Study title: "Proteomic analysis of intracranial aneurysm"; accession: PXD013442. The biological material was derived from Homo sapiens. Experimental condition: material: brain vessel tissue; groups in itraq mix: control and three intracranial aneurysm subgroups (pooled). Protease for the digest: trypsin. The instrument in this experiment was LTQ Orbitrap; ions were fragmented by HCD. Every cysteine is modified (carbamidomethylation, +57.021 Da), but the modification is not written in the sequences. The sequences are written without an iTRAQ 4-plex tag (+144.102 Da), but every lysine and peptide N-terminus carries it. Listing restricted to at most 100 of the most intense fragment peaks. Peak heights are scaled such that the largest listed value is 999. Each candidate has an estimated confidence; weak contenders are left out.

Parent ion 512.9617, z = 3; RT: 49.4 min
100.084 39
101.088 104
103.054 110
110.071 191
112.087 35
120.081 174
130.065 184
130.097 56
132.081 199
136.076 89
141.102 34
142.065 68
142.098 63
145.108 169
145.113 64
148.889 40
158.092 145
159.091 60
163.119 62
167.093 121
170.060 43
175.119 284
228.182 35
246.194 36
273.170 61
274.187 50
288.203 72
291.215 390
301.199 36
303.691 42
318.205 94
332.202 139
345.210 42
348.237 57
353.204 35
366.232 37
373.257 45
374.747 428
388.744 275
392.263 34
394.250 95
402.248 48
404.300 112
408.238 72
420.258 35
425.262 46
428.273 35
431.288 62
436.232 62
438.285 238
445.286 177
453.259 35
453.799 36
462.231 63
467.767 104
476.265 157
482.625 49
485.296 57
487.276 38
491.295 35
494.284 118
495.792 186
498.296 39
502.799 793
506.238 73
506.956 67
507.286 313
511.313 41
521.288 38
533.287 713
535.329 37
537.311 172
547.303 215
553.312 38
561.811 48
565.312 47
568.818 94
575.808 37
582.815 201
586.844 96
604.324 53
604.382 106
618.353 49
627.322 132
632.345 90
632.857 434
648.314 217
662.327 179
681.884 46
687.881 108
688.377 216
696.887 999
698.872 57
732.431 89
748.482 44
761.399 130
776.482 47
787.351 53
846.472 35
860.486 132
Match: QM(+15.99)LDILEVFLR (very low, 35%)
Observed mass: 1535.863 Da
Peak annotations: 175.119 y(1) +R, 288.203 y(2) +L, 388.744 y(6)^2, 445.286 y(7)^2 +I, 502.799 y(8)^2 +D, 632.857 y(10)^2 +M(+15.99)L, 273.170 b(1) +Q, 533.287 b(3) +M(+15.99)L, 648.314 b(4) +D, 761.399 b(5) +I, 158.092 y(1)-NH3, 494.284 y(8)-NH3^2, 506.956 p-H2O^3, 507.286 p-NH3^3, 112.087 Imm-R-NH3, 120.081 Imm-F